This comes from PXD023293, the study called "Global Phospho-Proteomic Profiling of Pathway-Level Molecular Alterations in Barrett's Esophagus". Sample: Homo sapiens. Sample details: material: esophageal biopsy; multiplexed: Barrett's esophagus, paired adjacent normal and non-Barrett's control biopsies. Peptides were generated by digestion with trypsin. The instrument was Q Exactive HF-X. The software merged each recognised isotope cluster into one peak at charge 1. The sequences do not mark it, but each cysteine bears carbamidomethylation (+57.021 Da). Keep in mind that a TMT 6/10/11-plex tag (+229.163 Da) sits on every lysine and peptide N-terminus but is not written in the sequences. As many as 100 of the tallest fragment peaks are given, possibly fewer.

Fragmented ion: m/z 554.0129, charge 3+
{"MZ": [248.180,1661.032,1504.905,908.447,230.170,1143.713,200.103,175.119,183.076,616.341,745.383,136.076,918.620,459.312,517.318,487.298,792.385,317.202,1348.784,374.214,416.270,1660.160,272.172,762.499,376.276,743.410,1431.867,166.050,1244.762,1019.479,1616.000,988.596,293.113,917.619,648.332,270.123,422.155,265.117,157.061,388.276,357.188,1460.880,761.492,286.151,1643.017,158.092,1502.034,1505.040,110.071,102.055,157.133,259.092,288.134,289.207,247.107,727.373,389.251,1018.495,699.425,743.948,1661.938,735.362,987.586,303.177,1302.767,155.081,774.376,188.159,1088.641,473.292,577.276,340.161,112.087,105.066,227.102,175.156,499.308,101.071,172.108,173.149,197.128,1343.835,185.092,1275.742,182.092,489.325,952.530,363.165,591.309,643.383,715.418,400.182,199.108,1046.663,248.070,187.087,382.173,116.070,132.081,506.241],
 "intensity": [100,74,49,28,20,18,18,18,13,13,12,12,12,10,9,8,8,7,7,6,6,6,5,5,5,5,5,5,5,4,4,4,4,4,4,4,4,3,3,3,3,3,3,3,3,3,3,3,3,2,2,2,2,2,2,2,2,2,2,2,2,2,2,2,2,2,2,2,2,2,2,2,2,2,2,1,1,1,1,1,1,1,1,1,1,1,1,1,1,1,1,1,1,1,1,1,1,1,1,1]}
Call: SVTPEPSKK
Reliability: probable
Competing matches: none
Intensity explained: 16%; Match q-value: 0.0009; Protein: Cobalamin binding intrinsic factor (CBLIF, P27352); Residues: 234-242; Measured neutral mass: 1659.017 Da; Specificity: one end was not made by the enzyme; Residues whose order the peaks leave open: P6-K8
Fragment assignments:
102.055	imm E
230.170	cleaved tag
289.207	a1
317.202	b1
376.276	y1
388.276	a2
416.270	b2
459.312	y4++
489.325	a3
499.308	b3-H2O
517.318	b3
715.418	a5
743.410	b5
917.619	y4
1046.663	y5
1143.713	y6
1244.762	y7
1343.835	y8